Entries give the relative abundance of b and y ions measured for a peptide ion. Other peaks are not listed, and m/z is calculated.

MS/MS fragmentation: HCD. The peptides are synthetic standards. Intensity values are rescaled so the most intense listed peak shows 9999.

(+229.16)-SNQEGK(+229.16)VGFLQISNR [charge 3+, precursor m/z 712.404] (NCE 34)
1033.579: 1400 y9 | 981.046: 4399 b14^2
934.510: 3000 y8 | 924.025: 900 b13^2
910.005: 1700 y14^2 | 880.509: 2300 b12^2
877.489: 800 y7 | 852.983: 1100 y13^2
823.967: 7001 b11^2 | 788.954: 1200 y12^2
759.938: 4699 b10^2 | 745.368: 600 b5
730.421: 1999 y6 | 724.433: 7402 y11^2
703.396: 8700 b9^2 | 688.346: 3999 b4
629.861: 5600 b8^2 | 617.337: 2099 y5
601.351: 7001 b7^2 | 559.304: 1999 b3
551.816: 9101 b6^2 | 489.278: 1999 y4
431.245: 2300 b2 | 376.194: 3100 y3
317.202: 3701 b1 | 289.162: 1200 y2
175.119: 9999 y1

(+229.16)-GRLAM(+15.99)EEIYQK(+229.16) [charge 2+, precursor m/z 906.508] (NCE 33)
1436.740: 1129 b10 | 1308.682: 645 b9
1145.619: 1129 b8 | 1038.567: 968 y6
1032.535: 1451 b7 | 909.524: 3708 y5
903.492: 1612 b6 | 780.482: 4516 y4
774.449: 645 b5 | 718.874: 1129 b10^2
667.398: 4677 y3 | 627.414: 806 b4
556.377: 806 b3 | 504.334: 5000 y2
443.293: 3225 b2 | 376.276: 9999 y1
287.192: 323 b1

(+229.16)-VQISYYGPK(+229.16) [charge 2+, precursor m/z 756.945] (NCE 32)
1040.561: 1428 b7 | 983.540: 1428 b6
943.509: 2856 y6 | 856.477: 1428 y5
820.477: 2856 b5 | 693.413: 5712 y4
657.413: 4284 b4 | 570.381: 4284 b3
530.350: 9999 y3 | 473.328: 5712 y2
457.297: 9999 b2 | 376.276: 2856 y1
329.239: 8568 b1

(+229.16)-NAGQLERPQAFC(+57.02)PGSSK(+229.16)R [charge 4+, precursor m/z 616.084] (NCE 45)
1463.763: 449 y11 | 1366.710: 449 y10
1238.651: 1011 y9 | 1167.614: 899 y8
1059.557: 1124 y17^2 | 1024.039: 337 y16^2
1020.546: 1124 y7 | 965.476: 449 b16^2
931.499: 449 y14^2 | 878.444: 337 b14^2
860.515: 3484 y6 | 842.457: 2585 b6
810.436: 449 y12^2 | 763.072: 562 b17^3
732.385: 3259 y11^2 | 721.391: 1573 b11^2
713.414: 2585 b5 | 706.707: 225 y17^3
683.859: 1124 y10^2 | 683.028: 225 y16^3
647.857: 2810 b10^2 | 619.829: 1461 y9^2
612.338: 2359 b9^2 | 600.330: 7865 b4
584.311: 1236 y8^2 | 548.309: 449 b8^2
540.626: 449 y12^3 | 510.777: 899 y7^2
499.783: 1349 b7^2 | 472.272: 4270 b3
430.761: 2023 y6^2 | 415.250: 2810 b2
353.724: 225 y4^2 | 344.213: 3371 b1
310.208: 225 y3^2 | 266.692: 337 y2^2
175.119: 9999 y1

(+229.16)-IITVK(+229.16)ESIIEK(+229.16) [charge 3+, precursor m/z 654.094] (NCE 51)
1229.787: 200 b7 | 1142.755: 200 b6
1013.712: 100 b5 | 947.561: 700 y6
818.518: 800 y5 | 731.486: 600 y4
702.447: 200 y8^2 | 656.454: 1700 b4
618.402: 1999 y3 | 615.397: 1000 b7^2
571.881: 1100 b6^2 | 557.386: 5800 b3
507.360: 400 b5^2 | 505.318: 2800 y2
456.338: 5400 b2 | 376.276: 4299 y1
343.254: 9999 b1

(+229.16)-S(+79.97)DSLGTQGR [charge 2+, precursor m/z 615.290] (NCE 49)
833.411: 600 y8 | 769.333: 500 b5
718.384: 7001 y7 | 631.352: 800 y6
599.228: 900 b3 | 518.268: 3300 y5
512.195: 700 b2 | 461.247: 500 y4
397.169: 700 b1 | 360.199: 1100 y3
232.140: 2099 y2 | 175.119: 9999 y1

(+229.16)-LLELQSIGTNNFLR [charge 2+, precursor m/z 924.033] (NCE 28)
1672.947: 900 b13 | 1559.863: 600 b12
1504.812: 4799 y13 | 1391.728: 4099 y12
1262.685: 6098 y11 | 1184.709: 1100 b9
1149.601: 5200 y10 | 1083.661: 800 b8
1026.640: 3999 b7 | 1021.543: 5497 y9
934.510: 2400 y8 | 913.556: 3701 b6
826.524: 6401 b5 | 821.426: 6401 y7
698.465: 5200 b4 | 663.357: 600 y5
585.381: 9999 b3 | 549.314: 600 y4
456.338: 6298 b2 | 343.254: 9501 b1
288.203: 500 y2 | 175.119: 3798 y1

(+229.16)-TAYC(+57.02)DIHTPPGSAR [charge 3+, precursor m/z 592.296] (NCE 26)
1191.567: 300 b8 | 1090.519: 100 b7
953.460: 3100 b6 | 840.376: 5297 b5
822.422: 800 y8 | 800.885: 300 b13^2
725.349: 100 b4 | 685.363: 3899 y7
644.813: 100 b9^2 | 596.287: 6298 b8^2
584.315: 9999 y6 | 565.318: 300 b3
545.763: 5097 b7^2 | 487.262: 700 y5
468.257: 1999 y9^2 | 411.714: 1600 y8^2
402.255: 200 b2 | 390.210: 100 y4
343.185: 100 y7^2 | 292.661: 1100 y6^2
175.119: 300 y1

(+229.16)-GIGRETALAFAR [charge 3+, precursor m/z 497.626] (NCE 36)
1098.647: 400 b9 | 878.473: 1400 y8
749.430: 1700 y7 | 658.880: 2700 b11^2
648.383: 2700 y6 | 623.361: 5497 b10^2
577.346: 3999 y5 | 549.827: 8100 b9^2
546.301: 400 y10^2 | 514.309: 3300 b8^2
464.262: 5497 y4 | 457.766: 1500 b7^2
457.297: 1000 b3 | 422.248: 700 b6^2
400.276: 1200 b2 | 393.224: 1899 y3
371.724: 1100 b5^2 | 307.203: 2199 b4^2
287.192: 600 b1 | 246.156: 700 y2
175.119: 9999 y1

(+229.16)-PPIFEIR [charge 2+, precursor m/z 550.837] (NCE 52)
813.471: 200 b5 | 774.451: 800 y6
684.428: 1100 b4 | 677.398: 300 y5
564.314: 400 y4 | 537.360: 3999 b3
424.276: 500 b2 | 417.246: 400 y3
327.223: 1300 b1 | 288.203: 7201 y2
175.119: 9999 y1

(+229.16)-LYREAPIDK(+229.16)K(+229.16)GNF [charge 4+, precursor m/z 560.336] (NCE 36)
788.959: 600 y10^2 | 724.437: 1300 y9^2
694.409: 9999 y4 | 688.919: 3999 y8^2
640.392: 1200 y7^2 | 632.696: 200 y12^3
594.335: 3300 b8^2 | 583.850: 1100 y6^2
578.342: 100 y11^3 | 536.821: 200 b7^2
526.337: 3300 y5^2 | 515.645: 200 b9^3
506.318: 600 b2 | 480.279: 100 b6^2
459.615: 800 y8^3 | 431.753: 800 b5^2
396.234: 1400 b4^2 | 343.254: 700 b1
331.713: 1400 b3^2 | 166.086: 100 y1

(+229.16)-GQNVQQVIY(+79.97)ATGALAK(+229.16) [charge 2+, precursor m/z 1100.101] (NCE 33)
1410.698: 600 b10 | 1339.661: 1000 b9
1315.722: 1600 y10 | 1216.654: 1700 y9
1103.570: 2199 y8 | 1096.631: 2300 b8
983.547: 3601 b7 | 884.479: 3501 b6
860.540: 1999 y7 | 789.503: 1800 y6
756.420: 3999 b5 | 688.456: 2099 y5
631.434: 900 y4 | 628.362: 3401 b4
560.397: 2700 y3 | 529.293: 1800 b3
447.313: 4299 y2 | 415.250: 1200 b2
376.276: 9999 y1 | 287.192: 800 b1

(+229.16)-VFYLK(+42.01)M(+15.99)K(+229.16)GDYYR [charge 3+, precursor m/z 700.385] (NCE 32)
963.018: 1000 b11^2 | 922.560: 700 b5
885.958: 1600 y11^2 | 881.486: 1200 b10^2
812.424: 700 y10^2 | 799.954: 6000 b9^2
752.454: 1400 b4 | 742.441: 200 b8^2
730.892: 400 y9^2 | 713.930: 1100 b7^2
674.350: 700 y8^2 | 639.370: 1600 b3
616.273: 200 y4 | 589.297: 200 y7^2
515.780: 800 y6^2 | 501.246: 9999 y3
476.307: 1500 b2 | 461.784: 500 b5^2
338.182: 500 y2 | 329.239: 3401 b1

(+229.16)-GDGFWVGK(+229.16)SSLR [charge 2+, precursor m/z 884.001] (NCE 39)
1365.784: 4599 y10 | 1308.763: 800 y9
1161.694: 1200 y8 | 975.615: 1300 y7
948.478: 1100 b7 | 891.456: 1999 b6
876.546: 3100 y6 | 819.525: 1100 y5
792.388: 4699 b5 | 683.396: 1700 y10^2
653.371: 500 b8^2 | 606.308: 6498 b4
462.267: 1400 y4 | 459.240: 4499 b3
402.219: 9999 b2 | 375.235: 900 y3
288.203: 1200 y2 | 287.192: 1700 b1
175.119: 8100 y1